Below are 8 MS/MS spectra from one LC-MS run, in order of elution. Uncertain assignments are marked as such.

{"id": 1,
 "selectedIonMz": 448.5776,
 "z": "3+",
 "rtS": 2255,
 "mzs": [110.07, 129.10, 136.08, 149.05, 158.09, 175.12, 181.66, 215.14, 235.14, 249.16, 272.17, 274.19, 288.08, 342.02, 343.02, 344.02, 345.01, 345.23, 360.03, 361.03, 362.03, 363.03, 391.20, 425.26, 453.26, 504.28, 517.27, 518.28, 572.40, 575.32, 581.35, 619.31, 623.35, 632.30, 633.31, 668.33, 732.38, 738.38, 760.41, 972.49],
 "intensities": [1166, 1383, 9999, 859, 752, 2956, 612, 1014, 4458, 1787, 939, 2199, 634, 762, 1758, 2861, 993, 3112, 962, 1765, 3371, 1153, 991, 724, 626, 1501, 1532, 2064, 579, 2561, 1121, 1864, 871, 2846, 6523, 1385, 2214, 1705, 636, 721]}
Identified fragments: {"imm. Y": 136.08, "y1": 175.12, "imm. H": 110.07, "a2": 215.14, "y5": 623.35, "y1-NH3": 158.09, "y8": 972.49, "y6": 760.41}
Interpretation: IEKPDHTYLAR as its M+1 isotope (confidence 75%)

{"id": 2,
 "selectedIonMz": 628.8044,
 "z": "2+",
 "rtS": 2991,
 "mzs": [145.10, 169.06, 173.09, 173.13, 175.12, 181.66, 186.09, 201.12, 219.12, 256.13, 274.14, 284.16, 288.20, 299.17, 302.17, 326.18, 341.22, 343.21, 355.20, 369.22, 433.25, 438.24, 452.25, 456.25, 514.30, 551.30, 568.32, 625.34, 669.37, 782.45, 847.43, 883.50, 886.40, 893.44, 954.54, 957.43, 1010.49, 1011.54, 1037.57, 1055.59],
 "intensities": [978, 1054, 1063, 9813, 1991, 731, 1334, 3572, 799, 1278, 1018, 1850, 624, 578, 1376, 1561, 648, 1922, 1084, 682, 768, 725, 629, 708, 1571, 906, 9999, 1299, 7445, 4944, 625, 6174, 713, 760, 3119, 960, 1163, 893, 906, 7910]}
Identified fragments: {"b2": 186.09, "b2-NH3": 169.06, "y9": 957.43, "y9-CH4SO": 893.44, "y8": 886.40, "b3": 299.17}
Interpretation: GQIAGDSYGM(ox)LK as its M+1 isotope (confidence 40%)

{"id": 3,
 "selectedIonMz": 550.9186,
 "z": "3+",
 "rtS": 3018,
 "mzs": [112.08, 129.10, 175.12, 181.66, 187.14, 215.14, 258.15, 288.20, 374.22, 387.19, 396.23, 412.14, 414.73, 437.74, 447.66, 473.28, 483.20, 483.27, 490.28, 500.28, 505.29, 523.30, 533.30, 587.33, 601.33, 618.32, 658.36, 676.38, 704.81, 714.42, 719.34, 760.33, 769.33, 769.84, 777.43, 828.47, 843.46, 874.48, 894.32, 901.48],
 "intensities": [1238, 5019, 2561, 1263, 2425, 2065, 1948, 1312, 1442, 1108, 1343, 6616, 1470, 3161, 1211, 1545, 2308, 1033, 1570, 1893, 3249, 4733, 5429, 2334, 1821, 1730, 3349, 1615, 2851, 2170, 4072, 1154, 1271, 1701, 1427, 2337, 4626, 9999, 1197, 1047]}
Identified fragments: {"y6": 658.36, "y13 2+": 704.81, "y1": 175.12, "y8": 828.47, "y5": 587.33, "a2": 215.14, "y14 2+ iso1": 769.84, "y4": 473.28, "y8 2+": 414.73, "y3": 374.22, "y14 2+": 769.33, "b8": 894.32, "y14-H2O 2+": 760.33}
Interpretation: IESENPDAVANVQAR, carrying a calcium ion in place of two protons (+37.947 Da) at an undetermined site (confidence 90%)
Species: Mycobacterium tuberculosis

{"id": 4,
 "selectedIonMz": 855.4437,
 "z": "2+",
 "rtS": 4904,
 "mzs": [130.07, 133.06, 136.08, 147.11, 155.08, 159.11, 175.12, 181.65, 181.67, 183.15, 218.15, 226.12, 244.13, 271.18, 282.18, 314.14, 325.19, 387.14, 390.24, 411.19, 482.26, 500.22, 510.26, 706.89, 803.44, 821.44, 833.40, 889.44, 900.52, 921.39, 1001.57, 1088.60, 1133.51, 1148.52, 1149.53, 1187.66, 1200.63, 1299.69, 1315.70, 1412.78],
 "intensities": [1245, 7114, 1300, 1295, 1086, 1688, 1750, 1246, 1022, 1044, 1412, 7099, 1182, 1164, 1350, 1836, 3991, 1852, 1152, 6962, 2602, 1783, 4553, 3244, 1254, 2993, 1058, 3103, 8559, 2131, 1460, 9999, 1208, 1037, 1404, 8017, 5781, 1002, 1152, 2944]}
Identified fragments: {"internal-TAA-H2O": 226.12, "b4": 411.19, "y11": 1200.63, "b5": 510.26, "y8": 889.44, "b8": 821.44, "a5": 482.26, "internal-PTD": 314.14, "internal-PC(cam)EL": 500.22, "y2": 218.15, "y1": 147.11, "internal-TAA": 244.13, "y3-H2O": 271.18, "y4": 390.24}
Interpretation: PPTDVPITPC(cam)ELTAAK (confidence 90%)
Bonds covered: 6 of 15; Species: Mycobacterium tuberculosis; Peptide ends: one end was not made by the enzyme

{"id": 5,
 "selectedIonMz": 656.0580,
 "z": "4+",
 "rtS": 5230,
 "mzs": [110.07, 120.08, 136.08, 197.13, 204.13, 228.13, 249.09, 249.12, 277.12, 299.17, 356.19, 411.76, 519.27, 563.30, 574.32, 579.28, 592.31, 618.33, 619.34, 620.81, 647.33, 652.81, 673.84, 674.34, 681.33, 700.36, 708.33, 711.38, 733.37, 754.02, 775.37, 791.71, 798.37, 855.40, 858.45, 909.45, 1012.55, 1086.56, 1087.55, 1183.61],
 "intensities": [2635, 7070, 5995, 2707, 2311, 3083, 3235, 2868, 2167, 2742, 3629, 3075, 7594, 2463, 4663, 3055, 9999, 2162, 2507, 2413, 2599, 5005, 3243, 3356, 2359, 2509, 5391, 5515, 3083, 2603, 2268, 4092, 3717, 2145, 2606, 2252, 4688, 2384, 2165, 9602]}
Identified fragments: {"y11 2+": 592.31, "y11": 1183.61, "imm. F": 120.08, "imm. Y": 136.08, "y7": 711.38, "y6": 574.32, "y21 3+": 791.71, "y7 2+": 356.19, "y12 2+ iso1": 674.34, "y12 2+": 673.84, "b2": 249.09, "internal-VAG": 228.13, "imm. H": 110.07, "y8": 858.45, "y20 3+": 754.02, "y10": 1086.56, "y19 3+": 681.33, "y2": 204.13}
Interpretation: M(ox)TIW(diox)GNHSATQYPDLFHAEVAGK (confidence 35%)

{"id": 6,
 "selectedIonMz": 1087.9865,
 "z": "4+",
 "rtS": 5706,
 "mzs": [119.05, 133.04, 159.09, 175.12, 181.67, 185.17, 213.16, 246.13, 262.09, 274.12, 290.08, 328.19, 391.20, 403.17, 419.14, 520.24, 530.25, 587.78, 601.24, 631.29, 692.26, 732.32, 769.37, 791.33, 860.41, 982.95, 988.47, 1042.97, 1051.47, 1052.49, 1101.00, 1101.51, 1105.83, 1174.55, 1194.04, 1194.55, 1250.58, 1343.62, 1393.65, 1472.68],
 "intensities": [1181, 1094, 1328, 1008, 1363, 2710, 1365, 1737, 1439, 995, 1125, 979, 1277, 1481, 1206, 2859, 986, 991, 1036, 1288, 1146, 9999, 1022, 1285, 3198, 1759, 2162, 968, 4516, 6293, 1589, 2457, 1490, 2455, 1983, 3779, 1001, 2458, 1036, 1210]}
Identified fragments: {"y6": 732.32, "y28 3+": 1052.49, "y18 2+": 1051.47, "y20 2+ iso1": 1194.55, "y7": 860.41, "y4": 520.24, "a2": 185.17, "y23 2+": 1343.62, "y19 2+ iso1": 1101.51, "y9": 1174.55, "y8": 988.47, "y20 2+": 1194.04, "y17 2+": 982.95, "internal-C(cam)I-CO": 246.13, "y19 2+": 1101.00, "y29 3+": 1105.83, "internal-C(cam)IE": 403.17, "internal-TC(cam)": 262.09, "b2": 213.16, "imm. W": 159.09, "b6": 631.29, "b7": 791.33, "y3": 391.20, "internal-DSDT": 419.14, "internal-EC(cam)": 290.08, "imm. C(cam)": 133.04, "y1": 175.12, "y21 2+": 1250.58, "internal-C(cam)I": 274.12, "y9 2+": 587.78, "b5": 530.25, "b3": 328.19}
Interpretation: IVDSDTC(cam)IEC(cam)PDGTVGEIWVHGDNVANGYWQKPDESER as its M+1 isotope (confidence 99%)
Bonds covered: 20 of 37; Species: Mycobacterium tuberculosis

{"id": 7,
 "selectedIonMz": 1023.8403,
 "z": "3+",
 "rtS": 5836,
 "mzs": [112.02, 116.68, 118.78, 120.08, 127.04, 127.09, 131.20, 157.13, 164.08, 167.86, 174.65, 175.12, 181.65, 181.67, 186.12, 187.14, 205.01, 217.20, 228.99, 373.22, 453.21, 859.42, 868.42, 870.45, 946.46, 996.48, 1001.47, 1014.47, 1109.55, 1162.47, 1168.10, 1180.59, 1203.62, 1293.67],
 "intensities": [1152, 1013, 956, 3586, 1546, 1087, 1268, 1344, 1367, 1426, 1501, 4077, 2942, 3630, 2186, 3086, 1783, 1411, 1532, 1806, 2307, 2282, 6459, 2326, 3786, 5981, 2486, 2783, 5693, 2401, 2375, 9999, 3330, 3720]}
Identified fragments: {"y10": 1180.59, "y7": 868.42, "y8": 996.48, "y9": 1109.55, "y1": 175.12, "y11": 1293.67, "y22 2+": 1203.62, "a2": 187.14, "b9-H2O": 1001.47, "y21 2+": 1168.10, "y3": 453.21}
Interpretation: TLDM(ox)WATALEANKDQAIAIQSQTVYDR as its M+1 isotope (confidence 80%) or TLDMW(ox)ATALEANKDQAIAIQSQTVYDR as its M+1 isotope (confidence 5%)
Species: Mycobacterium tuberculosis

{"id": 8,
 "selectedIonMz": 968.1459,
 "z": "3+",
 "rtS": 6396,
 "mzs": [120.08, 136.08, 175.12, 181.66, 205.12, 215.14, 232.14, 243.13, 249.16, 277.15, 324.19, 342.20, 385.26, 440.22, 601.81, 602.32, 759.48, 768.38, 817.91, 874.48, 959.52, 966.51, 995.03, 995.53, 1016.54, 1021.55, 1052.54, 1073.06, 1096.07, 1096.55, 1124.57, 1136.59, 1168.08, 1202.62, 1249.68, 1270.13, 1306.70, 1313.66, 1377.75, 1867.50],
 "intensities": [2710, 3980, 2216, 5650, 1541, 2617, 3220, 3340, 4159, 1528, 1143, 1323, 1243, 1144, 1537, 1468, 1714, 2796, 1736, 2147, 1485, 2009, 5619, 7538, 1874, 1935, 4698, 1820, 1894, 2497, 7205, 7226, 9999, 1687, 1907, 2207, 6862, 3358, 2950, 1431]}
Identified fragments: {"y23 2+": 1168.08, "y19 2+ iso1": 995.53, "y22 2+": 1124.57, "y19 2+": 995.03, "y20 2+": 1052.54, "a2": 249.16, "imm. Y": 136.08, "y2": 232.14, "y14 2+": 768.38, "imm. F": 120.08, "y1": 175.12, "y25 2+": 1270.13, "y18 2+": 966.51, "y21 2+": 1096.07, "y15 2+": 817.91, "y11": 1202.62, "y11 2+": 601.81, "b2": 277.15}
Interpretation: YLSGFSGSN(deam)GALLVFADERDAVLATDGR (confidence 90%)
Bonds covered: 13 of 27; Species: Mycobacterium tuberculosis

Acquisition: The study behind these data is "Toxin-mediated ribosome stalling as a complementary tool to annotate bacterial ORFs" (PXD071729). The sample was taken from Mycobacterium tuberculosis H37Rv. Digest: trypsin. For these measurements the instrument was Orbitrap Eclipse.